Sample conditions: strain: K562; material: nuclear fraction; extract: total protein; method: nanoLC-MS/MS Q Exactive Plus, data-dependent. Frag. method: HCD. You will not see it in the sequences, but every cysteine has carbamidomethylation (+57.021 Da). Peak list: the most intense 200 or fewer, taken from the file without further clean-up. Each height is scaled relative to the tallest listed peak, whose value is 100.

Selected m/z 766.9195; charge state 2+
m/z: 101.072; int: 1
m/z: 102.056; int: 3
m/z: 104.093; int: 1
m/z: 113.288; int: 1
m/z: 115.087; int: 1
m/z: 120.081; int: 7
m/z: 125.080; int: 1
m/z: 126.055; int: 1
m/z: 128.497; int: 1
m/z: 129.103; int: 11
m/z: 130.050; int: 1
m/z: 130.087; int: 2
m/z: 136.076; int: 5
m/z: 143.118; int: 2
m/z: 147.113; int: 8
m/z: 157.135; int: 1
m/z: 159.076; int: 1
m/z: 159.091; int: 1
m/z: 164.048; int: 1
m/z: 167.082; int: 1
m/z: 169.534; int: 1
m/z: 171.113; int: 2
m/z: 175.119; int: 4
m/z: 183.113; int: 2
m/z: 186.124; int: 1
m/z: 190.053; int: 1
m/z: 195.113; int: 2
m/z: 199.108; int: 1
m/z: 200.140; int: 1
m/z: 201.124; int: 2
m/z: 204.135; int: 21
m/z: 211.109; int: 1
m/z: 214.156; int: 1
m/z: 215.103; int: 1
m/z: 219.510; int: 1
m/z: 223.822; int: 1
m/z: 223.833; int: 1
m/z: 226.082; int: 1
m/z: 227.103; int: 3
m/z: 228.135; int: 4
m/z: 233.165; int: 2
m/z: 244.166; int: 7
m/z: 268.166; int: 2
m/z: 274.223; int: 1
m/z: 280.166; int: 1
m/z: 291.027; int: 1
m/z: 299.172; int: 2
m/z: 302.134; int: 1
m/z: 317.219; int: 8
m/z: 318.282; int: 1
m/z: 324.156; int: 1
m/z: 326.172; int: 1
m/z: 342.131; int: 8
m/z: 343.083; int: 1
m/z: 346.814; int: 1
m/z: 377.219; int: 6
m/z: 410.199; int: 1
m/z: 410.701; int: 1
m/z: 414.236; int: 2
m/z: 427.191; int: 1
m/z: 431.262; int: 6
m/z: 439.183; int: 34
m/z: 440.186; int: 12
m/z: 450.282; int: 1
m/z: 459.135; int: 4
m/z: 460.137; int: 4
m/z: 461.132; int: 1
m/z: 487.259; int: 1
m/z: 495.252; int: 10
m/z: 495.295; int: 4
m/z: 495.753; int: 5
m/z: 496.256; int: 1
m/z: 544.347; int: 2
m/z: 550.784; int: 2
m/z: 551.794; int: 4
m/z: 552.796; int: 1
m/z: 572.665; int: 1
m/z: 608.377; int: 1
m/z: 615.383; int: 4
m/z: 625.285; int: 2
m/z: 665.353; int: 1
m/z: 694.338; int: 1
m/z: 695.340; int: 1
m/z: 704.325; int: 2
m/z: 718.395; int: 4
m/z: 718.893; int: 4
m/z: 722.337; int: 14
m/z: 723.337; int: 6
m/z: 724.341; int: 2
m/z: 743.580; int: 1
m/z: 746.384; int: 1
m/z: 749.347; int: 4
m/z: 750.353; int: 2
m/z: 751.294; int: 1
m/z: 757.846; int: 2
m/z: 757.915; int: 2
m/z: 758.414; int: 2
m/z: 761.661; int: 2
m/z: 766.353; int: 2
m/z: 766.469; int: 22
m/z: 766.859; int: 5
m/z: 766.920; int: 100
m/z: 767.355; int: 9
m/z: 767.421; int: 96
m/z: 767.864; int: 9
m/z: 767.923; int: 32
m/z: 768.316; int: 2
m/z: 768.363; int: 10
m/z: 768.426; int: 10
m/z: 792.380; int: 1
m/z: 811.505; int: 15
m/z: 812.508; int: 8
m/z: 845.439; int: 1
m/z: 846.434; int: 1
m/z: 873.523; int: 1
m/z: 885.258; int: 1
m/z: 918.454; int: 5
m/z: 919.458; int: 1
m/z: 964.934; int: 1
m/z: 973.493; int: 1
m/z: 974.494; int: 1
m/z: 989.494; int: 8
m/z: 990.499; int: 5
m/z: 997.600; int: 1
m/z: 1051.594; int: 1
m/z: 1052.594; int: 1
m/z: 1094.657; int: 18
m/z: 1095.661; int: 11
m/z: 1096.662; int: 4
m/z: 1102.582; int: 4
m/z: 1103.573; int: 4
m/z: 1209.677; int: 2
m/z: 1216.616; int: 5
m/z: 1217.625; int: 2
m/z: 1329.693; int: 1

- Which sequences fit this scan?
  PPEDPSVPVALNIGK
P(correct): 99%

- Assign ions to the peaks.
  y1: 147.113
y2: 204.135
y3: 317.219
y4: 431.262
y5: 544.347
y6: 615.383
y8: 811.505
y10: 997.600
y11: 1094.657
y12: 1209.677
y14++: 718.395
b2: 195.113
b3: 324.156
b4: 439.183
b7: 722.337
b9: 918.454
b10: 989.494
b11: 1102.582
b12: 1216.616
y1-H2O: 129.103
y1-NH3: 130.087
y2-H2O: 186.124
y4-NH3: 414.236
b7-H2O: 704.325
a7: 694.338
p-H2O++: 757.915
p++: 766.920
internal-VA-CO: 143.118
internal-VA: 171.113
internal-PE-CO: 199.108
internal-LN-CO: 200.140
internal-PE: 227.103
internal-LN: 228.135
internal-PVA: 268.166
internal-ALN: 299.172
internal-PED: 342.131
internal-PVALN: 495.295
internal-PVALNI: 608.377
internal-PEDPSV: 625.285
imm E: 102.056
b4 M+1: 440.186
a7 M+1: 695.340
y14++ M+1: 718.893
b7 M+1: 723.337
b7 M+2: 724.341
p-H2O++ M+1: 758.414
p++ M+1: 767.421
p++ M+2: 767.923
p++ M+3: 768.426
y8 M+1: 812.508
b9 M+1: 919.458
b10 M+1: 990.499
y11 M+1: 1095.661
y11 M+2: 1096.662
b12 M+1: 1217.625

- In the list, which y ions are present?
  y1, y2, y3, y4, y5, y6, y8, y10, y11, y12 and y14.

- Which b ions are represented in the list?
  b2, b3, b4, b7, b9, b10, b11 and b12.

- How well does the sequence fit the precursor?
  Expected m/z 766.9196; deviation -0.1 ppm.

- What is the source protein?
  ATP-dependent RNA helicase A (DHX9, Q08211), residues 300 to 314.